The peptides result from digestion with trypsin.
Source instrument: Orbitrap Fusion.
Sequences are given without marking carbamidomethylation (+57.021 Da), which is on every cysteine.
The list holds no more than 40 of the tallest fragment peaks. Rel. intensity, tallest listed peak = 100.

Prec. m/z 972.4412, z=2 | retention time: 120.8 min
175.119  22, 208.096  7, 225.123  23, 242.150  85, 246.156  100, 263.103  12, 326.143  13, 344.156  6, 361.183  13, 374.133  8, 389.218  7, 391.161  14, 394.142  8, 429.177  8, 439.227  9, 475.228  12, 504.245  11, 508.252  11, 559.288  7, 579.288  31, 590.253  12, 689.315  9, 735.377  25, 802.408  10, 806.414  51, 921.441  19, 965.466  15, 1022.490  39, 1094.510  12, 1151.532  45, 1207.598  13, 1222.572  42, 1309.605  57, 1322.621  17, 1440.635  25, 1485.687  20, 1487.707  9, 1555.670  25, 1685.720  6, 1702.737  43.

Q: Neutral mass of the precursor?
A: First m/z − 1.00728, then × 2: 1942.868 Da.

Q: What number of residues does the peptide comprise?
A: It has 18 residues.

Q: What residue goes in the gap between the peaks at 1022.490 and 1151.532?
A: The distance between the peaks is 129.042, which fits the residue mass of glutamate (E), 129.043.

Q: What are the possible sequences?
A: LQFDMSAETDAGVAFDAR
Certainty: 99%

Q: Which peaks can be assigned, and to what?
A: 246.156 -> y_2; 242.150 -> b_2; 1309.605 -> y_13; 806.414 -> y_8; 1151.532 -> y_11; 1702.737 -> y_16; 1222.572 -> y_12; 1022.490 -> y_10; 579.288 -> y_5; 1440.635 -> y_14; 1555.670 -> y_15; 735.377 -> y_7; 225.123 -> b_2-NH3; 175.119 -> y_1; 921.441 -> y_9; 391.161 -> internal QFD; 361.183 -> y_3; 263.103 -> internal FD; 504.245 -> b_4; 508.252 -> y_4; 394.142 -> internal FDM; 389.218 -> b_3; 1685.720 -> y_16-NH3; 344.156 -> y_3-NH3

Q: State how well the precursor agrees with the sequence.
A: The calculated m/z is 972.4438, so the error is -2.7 ppm.

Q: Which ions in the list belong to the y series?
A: y1, y2, y3, y4, y5, y7, y8, y9, y10, y11, y12, y13, y14, y15 and y16.

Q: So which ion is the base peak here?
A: Peak m/z 246.156 -> y_2: the last 2 residues (AR), charge 1+.